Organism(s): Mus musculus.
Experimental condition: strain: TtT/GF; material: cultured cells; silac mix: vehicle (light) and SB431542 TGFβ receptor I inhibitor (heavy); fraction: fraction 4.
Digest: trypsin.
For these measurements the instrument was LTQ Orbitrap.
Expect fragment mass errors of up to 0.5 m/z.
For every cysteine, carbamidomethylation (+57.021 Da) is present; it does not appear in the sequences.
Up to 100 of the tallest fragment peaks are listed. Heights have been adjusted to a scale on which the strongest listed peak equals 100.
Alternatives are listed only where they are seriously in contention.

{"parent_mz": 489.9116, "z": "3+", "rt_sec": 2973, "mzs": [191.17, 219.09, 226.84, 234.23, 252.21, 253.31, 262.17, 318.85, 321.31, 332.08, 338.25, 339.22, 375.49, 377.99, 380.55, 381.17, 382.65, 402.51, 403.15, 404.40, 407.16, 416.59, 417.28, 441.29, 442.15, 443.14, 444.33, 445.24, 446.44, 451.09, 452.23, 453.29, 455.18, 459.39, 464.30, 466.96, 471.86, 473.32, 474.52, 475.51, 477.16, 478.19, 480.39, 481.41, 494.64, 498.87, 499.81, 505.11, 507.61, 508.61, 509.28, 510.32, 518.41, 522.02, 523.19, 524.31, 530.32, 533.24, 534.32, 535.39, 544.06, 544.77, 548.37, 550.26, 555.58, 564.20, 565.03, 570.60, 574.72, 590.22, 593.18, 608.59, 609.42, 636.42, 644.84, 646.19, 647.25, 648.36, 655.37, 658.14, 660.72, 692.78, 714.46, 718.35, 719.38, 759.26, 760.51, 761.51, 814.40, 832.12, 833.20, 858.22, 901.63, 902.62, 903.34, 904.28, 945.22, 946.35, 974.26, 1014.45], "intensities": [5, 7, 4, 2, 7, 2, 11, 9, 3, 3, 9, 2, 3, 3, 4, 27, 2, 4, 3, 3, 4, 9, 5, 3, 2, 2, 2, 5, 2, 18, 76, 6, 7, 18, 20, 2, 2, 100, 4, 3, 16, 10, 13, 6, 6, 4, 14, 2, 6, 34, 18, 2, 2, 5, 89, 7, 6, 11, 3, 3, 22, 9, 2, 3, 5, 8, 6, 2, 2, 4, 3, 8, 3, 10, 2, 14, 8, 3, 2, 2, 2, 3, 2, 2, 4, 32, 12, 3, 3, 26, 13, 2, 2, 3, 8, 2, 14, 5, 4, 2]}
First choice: SSHYDELLAAEAR[Label:13C(6)] 0.99
Chemical formula: C56[13C]6H96N18O23 | Calculated monoisotopic mass: 1466.7097 Da | Error: +2.2 ppm | Matched intensity: 55% | Bonds covered: 6 of 12 | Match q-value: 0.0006 | Protein: Staphylococcal nuclease domain-containing protein 1 (Snd1, Q78PY7) | Position in protein: 473-485 | Protein's organism: Mus musculus | Measured neutral mass: 1466.713 Da | Order not fixed by the main ion series: S1-D5, E6-L7, A12-R13
Labelled peaks: y2 at 252.21; y5(2+) at 262.17; y6(2+) at 318.85; y3 at 381.17; b7(2+) at 416.59; y4 at 452.23; y4 iso1 at 453.29; b8-H2O(2+) at 464.30; b8(2+) at 473.32; b9-H2O(2+) at 499.81; b9(2+) at 508.61; y5 at 523.19; y5 iso1 at 524.31; b10(2+) at 544.06; b5 at 590.22; y6 at 636.42; b7 at 832.12; b7 iso1 at 833.20; b8 at 945.22; b8 iso1 at 946.35